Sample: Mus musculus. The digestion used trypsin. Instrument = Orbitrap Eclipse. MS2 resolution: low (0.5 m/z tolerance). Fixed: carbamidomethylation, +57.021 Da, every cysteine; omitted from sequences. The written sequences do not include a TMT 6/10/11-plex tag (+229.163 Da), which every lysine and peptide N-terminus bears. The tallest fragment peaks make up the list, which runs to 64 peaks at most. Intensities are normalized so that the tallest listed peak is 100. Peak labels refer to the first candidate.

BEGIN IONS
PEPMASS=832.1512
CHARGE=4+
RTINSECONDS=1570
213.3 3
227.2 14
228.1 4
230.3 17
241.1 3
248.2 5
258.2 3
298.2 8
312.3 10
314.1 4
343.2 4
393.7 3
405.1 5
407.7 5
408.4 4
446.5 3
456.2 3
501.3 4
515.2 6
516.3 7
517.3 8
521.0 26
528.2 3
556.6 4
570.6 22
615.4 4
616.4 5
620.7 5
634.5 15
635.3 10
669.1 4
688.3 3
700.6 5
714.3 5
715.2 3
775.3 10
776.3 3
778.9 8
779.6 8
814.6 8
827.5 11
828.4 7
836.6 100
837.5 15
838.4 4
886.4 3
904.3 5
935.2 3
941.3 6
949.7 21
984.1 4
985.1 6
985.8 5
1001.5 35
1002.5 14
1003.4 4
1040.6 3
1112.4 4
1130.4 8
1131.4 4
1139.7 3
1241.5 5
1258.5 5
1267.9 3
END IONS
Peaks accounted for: y2 312.3 | b1 343.2 | y8²⁺ 501.3 | b5²⁺ 521.0 | y4 528.2 | b6²⁺ 570.6 | b7²⁺ 634.5 | y5 688.3 | y6 775.3 | y6 isotope 776.3 | b9²⁺ 778.9 | y13²⁺ 779.6 | b3 814.6 | b10²⁺ 836.6 | y7-H2O 886.4 | y7 904.3 | b12²⁺ 949.7 | b13²⁺ 985.1 | y8 1001.5 | y8 isotope 1002.5 | b5 1040.6 | y9-H2O 1112.4 | y9 1130.4 | y9 isotope 1131.4 | b6 1139.7 | y10-NH3 1241.5 | y10 1258.5 | b7 1267.9
Assignment: INKPEVQCEDPEAVQEPESCSEHR
Reliability: 99%
Other candidates: n/a
Mods: only the fixed ones
Elemental formula: C132[13C]8H223N37[15N]2O50S2
Calculated mass: 3324.5757 Da
Matched intensity: 62%
Bonds covered: 18 of 23
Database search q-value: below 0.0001
Source protein: Mucin-2 (Muc2, Q80Z19)
Observed mass: 3324.576 Da
Order not shown by the fragments: N2-K3, P4-E5, C8-E9, S21-E22, H23-R24